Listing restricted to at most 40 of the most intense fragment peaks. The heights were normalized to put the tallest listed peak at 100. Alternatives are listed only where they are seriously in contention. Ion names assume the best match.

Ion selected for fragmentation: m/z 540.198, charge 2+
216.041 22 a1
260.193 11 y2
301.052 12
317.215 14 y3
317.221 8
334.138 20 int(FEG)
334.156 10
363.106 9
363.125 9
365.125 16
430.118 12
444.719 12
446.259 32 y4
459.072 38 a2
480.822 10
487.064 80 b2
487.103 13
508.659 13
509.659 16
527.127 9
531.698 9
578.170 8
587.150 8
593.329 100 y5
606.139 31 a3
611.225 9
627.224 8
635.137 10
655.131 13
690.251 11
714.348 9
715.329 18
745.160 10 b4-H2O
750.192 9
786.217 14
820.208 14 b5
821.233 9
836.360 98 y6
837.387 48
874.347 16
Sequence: Y[+79.9663]Y[+79.9663]FEGIK
Certainty: firm, 99%
PTMs: phosphorylation on Y1 and phosphorylation on Y2
Formula: C46H64N8O18P2
Theoretical neutral mass: 1078.3814 Da
Bond coverage: 5 of 6
Order not fixed by the main ion series: I6-K7

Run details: Sample species: Homo sapiens. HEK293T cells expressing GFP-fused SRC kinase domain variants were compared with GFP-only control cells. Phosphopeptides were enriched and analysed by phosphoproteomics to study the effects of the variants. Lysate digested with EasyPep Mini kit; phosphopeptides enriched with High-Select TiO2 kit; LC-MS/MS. Experimental condition: strain: HEK293T; material: cell lysate; extract: TiO2 phosphopeptide enrichment. Peptides were produced with trypsin as the protease.